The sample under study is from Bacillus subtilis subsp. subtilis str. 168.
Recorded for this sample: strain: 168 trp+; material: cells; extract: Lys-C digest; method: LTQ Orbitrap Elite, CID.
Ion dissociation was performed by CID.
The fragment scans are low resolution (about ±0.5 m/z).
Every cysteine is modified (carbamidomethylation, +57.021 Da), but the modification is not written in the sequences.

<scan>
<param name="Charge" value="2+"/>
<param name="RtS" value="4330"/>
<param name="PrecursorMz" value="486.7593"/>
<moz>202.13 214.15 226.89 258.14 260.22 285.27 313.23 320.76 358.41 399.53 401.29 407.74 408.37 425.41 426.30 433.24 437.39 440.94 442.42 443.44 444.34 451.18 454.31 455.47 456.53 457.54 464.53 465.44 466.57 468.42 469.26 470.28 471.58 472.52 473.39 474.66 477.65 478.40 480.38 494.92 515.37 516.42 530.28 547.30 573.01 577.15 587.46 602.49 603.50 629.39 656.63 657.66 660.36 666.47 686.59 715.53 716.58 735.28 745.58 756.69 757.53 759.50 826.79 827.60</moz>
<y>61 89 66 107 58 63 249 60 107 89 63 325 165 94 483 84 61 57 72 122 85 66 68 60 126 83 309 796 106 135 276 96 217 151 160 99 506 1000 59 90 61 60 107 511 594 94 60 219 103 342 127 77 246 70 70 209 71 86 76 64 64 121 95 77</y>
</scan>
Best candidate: [Carbamyl]-VAVLGGDGNK
Est. probability: 0.80
Precursor neutral mass: 971.504 Da
Ion assignments: 214.15 b2; 285.27 a3; 313.23 b3; 408.37 b4-H2O; 426.30 b4; 433.24 y4; 477.65 precursor-H2O^2+; 530.28 y6-NH3; 547.30 y6; 660.36 y7; 759.50 y8